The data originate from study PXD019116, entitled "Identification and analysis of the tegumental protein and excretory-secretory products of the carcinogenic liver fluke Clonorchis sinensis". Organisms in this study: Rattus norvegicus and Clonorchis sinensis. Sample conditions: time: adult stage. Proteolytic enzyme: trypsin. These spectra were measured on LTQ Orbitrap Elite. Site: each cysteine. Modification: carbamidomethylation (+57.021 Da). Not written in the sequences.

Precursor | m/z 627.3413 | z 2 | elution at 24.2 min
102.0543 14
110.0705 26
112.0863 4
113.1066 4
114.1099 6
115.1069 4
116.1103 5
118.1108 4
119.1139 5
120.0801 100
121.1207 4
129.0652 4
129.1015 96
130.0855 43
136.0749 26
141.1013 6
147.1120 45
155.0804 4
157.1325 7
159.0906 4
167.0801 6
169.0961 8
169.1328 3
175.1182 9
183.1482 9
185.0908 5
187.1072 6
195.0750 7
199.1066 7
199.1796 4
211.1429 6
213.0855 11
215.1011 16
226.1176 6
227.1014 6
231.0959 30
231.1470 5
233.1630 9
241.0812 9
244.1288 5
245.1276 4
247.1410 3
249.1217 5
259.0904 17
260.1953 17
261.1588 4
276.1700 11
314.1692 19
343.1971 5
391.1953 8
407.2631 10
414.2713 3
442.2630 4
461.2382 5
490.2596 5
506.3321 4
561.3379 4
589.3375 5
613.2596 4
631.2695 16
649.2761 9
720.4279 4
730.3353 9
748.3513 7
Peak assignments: 147.1120 is y1 +K; 260.1953 is y2 +L; 407.2631 is y3 +F; 506.3321 is y4 +V; 720.4279 is y6 +DV; 259.0904 is b2 +EE; 649.2761 is b5 +FKD; 748.3513 is b6 +V; 129.1015 is y1-18; 130.0855 is y1-17; 241.0812 is b2-18; 631.2695 is b5-18; 730.3353 is b6-18; 102.0543 is a1; 231.0959 is a2; 187.1072 is internal-DV-28; 215.1011 is internal-DV; 233.1630 is internal-FL-28; 244.1288 is internal-KD; 247.1410 is internal-VF; 261.1588 is internal-FL; 276.1700 is internal-FK; 314.1692 is internal-DVV; 343.1971 is internal-KDV; 391.1953 is internal-FKD; 442.2630 is internal-KDVV; 461.2382 is internal-DVVF; 490.2596 is internal-FKDV; 120.0801 is Imm-F
Putative peptide: EEFKDVVFLK - 99%
Theoretical neutral mass: 1252.6703 Da
Bonds covered: 7 of 9
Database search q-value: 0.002
Protein match: Thioredoxin (CSKR_111176, A0A419QG92)
Protein's organism: Clonorchis sinensis
Specificity: one end was not made by the enzyme